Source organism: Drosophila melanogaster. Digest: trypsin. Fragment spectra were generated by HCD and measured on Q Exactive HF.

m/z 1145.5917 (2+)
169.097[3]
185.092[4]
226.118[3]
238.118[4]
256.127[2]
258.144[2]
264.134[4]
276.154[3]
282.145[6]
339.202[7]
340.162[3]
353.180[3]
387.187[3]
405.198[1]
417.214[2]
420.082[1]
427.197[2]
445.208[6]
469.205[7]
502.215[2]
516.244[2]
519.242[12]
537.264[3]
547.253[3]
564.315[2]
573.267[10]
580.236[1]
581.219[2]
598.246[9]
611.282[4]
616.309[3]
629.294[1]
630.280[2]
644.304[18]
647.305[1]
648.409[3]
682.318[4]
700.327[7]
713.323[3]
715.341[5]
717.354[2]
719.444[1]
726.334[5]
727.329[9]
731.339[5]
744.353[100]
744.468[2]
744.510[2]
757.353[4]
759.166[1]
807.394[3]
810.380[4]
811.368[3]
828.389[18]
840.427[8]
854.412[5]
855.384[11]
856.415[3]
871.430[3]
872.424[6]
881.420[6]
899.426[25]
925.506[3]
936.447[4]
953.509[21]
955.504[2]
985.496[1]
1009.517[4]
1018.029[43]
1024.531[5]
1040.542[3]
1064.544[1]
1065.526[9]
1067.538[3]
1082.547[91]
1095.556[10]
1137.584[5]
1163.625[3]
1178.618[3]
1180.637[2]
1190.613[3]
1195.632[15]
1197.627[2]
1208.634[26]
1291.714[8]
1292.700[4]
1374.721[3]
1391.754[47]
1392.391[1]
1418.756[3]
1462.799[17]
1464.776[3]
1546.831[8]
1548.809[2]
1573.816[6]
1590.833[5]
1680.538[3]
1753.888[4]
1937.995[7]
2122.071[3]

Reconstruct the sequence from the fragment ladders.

Neutral precursor mass: 2289.169 Da, from m/z 1145.5917 at charge 2+.

We read the y series from the C-terminus, starting from water plus a proton (19.018):
y2 276.154: +257.136 = a gap that may be A + W, or E + K, or R + T (this step gives no order)
y3 405.198: +129.044 = E
y4 519.242: +114.044 = N
y5 647.305: +128.063 = Q
y6 744.353: +97.048 = P
y7 872.424: +128.071 = Q
y8 985.496: +113.072 = L/I
y9 1082.547: +97.051 = P
y10 1195.632: +113.085 = L/I
y12 1391.754: +196.122 = a gap that may be P + V (this step gives no order)
y13 1462.799: +71.045 = A
y(n) 1937.995: +475.196 = residues left unassigned
y(n) 2122.071: +184.076 = a gap that may be P + S (this step gives no order)
Step from the last y ion to MH+: 168.11 = a gap that may be A + P (this step gives no order)

Stepping through the b ions from the N-terminus, beginning from a proton (1.007):
b2 169.097: +168.090 = a gap that may be A + P (this step gives no order)
b3 256.127: +87.030 = S
b4 353.180: +97.053 = P
b6 537.264: +184.084 = a gap that may be P + S (this step gives no order)
b7 700.327: +163.063 = Y
b8 828.389: +128.062 = Q
b9 899.426: +71.037 = A
b11 1095.556: +196.130 = a gap that may be P + V (this step gives no order)
b12 1208.634: +113.078 = L/I
b14 1418.756: +210.122 = a gap that may be L/I + P (this step gives no order)
b15 1546.831: +128.075 = Q

From these steps alone: {168.090}SP{184.084}YQA{196.130}LPLQPQNE{257.136}. Each L may be isoleucine.

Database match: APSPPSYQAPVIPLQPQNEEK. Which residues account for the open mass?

168.090: AP, 168.090 by calculation
184.084: PS, 184.085 by calculation
196.130: PV, 196.121 by calculation
257.136: EK, 257.138 by calculation
Peptide mass: 2289.164 Da (calculated).

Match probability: 0.99
Annotated peaks:
169.097,b2
185.092,internal PS
226.118,internal QP
238.118,b3-H2O
256.127,b3
258.144,y2-H2O
264.134,internal PSP-H2O
276.154,y2
282.145,internal PSP
339.202,internal PLQ
340.162,internal PQN
353.180,b4
387.187,y3-H2O
405.198,y3
445.208,internal PPSY
469.205,internal PQNE
502.215,y4-NH3
519.242,y4
537.264,b6
547.253,internal PSYQA
564.315,internal PLQPQ
573.267,internal PPSYQ
598.246,internal PQNEE
629.294,y5-H2O
630.280,y5-NH3
644.304,internal PPSYQA
647.305,y5
648.409,internal PVIPLQ
682.318,b7-H2O
700.327,b7
726.334,y6-H2O
727.329,y6-NH3
744.353,y6
810.380,b8-H2O
811.368,b8-NH3
828.389,b8
854.412,y7-H2O
855.384,y7-NH3
871.430,a9
872.424,y7
881.420,b9-H2O
899.426,b9
985.496,y8
1009.517,y18-NH3++
1018.029,y18++
1064.544,y9-H2O
1065.526,y9-NH3
1082.547,y9
1095.556,b11
1178.618,y10-NH3
1180.637,a12
1190.613,b12-H2O
1195.632,y10
1208.634,b12
1374.721,y12-NH3
1391.754,y12
1418.756,b14
1462.799,y13
1546.831,b15
1573.816,y14-NH3
1590.833,y14
1753.888,y15
1937.995,y17
2122.071,y19